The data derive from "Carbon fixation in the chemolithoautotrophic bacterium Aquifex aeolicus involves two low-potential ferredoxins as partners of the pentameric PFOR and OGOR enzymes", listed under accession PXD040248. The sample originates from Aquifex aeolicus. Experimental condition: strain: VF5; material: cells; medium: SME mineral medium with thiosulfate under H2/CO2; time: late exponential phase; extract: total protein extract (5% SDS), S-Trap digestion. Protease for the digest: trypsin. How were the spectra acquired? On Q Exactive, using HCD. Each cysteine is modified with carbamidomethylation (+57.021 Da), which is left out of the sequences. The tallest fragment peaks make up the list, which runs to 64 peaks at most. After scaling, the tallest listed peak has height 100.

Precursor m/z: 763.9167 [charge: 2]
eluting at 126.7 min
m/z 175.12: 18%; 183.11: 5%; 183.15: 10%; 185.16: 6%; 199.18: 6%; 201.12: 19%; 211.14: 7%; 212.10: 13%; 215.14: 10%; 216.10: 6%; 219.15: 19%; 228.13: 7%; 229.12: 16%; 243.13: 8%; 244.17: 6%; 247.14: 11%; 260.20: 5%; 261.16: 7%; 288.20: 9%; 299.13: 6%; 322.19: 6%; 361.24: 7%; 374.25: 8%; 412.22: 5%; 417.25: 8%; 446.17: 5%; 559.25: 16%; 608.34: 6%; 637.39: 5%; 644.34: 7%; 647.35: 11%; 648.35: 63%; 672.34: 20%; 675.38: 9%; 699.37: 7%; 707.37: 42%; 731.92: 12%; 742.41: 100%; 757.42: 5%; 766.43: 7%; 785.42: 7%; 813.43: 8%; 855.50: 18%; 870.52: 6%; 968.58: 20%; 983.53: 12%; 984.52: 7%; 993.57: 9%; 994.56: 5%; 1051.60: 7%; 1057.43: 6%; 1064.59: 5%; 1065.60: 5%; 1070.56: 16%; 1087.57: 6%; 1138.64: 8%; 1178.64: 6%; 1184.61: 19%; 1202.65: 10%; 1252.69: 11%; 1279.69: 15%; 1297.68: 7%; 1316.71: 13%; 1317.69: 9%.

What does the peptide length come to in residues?
The peptide is 13 residues long.

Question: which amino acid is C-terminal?
That is arginine (R).

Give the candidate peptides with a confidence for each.
IPNSM[Oxidation]LIPLDELR
P(correct): 99%

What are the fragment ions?
- 175.12: y(1) +R
- 288.20: y(2) +L
- 417.25: y(3) +E
- 742.41: y(6) +PLD
- 855.50: y(7) +I
- 968.58: y(8) +L
- 1202.65: y(10) +SM[Oxidation]
- 707.37: y(12)++ +PN
- 211.14: b(2) +IP
- 412.22: b(4) +NS
- 559.25: b(5) +M[Oxidation]
- 672.34: b(6) +L
- 785.42: b(7) +I
- 1252.69: y(11)-CH4SO
- 675.38: y(12)-CH4SO++
- 183.15: a(2)
- 644.34: a(6)
- 731.92: p-CH4SO++
- 299.13: internal PNS
- 446.17: internal PNSM[Oxidation]